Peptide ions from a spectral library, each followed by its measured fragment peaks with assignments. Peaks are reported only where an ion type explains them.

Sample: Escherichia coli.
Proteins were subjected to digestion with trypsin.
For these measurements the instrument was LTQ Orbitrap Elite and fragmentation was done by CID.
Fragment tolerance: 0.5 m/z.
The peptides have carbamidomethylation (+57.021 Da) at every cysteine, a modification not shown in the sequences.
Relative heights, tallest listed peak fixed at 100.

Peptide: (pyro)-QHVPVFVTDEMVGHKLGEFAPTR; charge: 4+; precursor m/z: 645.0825
221.1 32 a2
231.2 6 b2-H2O
249.1 100 b2
276.1 4 y2
320.1 12 a3
348.1 47 b3
373.3 13 y3
444.1 10 y4
544.3 10 b5
591.4 8 y5
607.1 11 y11 2+
744.4 11 y20 3+
790.4 8 b7
1017.4 4 y18 2+
1135.7 5 b10
Conf.: 99%

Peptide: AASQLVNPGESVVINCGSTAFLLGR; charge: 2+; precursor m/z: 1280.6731
458.1 9 y4
552.4 7 b6-H2O
570.1 14 b6
605.4 15 y5
666.3 6 b7-H2O
667.4 12 b7-NH3
684.4 21 b7
777.6 11 y7
864.6 7 y8
921.5 17 y9
950.5 9 b10-NH3
967.3 10 b10
968.5 5 b10 M+1
1081.6 23 y10
1082.7 9 y10 M+1
1136.3 13 b12-NH3
1153.6 10 b12
1154.5 5 b12 M+1
1195.5 100 y11
1196.4 39 y11 M+1
1234.6 8 b13-H2O
1235.5 9 b13-NH3
1252.6 21 b13
1253.5 6 b13 M+1
1308.5 57 y12
1309.5 20 y12 M+1
1347.8 7 b14-H2O
1348.8 13 b14-NH3
1365.6 25 b14
1366.7 20 b14 M+1
1407.6 42 y13
1408.8 20 y13 M+1
1479.6 5 b15
1506.6 14 y14
1593.8 26 y15
1594.6 29 y15 M+1
1722.7 7 y16
1723.7 7 y16 M+1
1779.9 9 y17
1859.8 8 y18-NH3
1860.8 7 y18-NH3 M+1
1876.7 60 y18
1877.7 74 y18 M+1
1990.9 36 y19
1991.8 32 y19 M+1
Conf.: 99%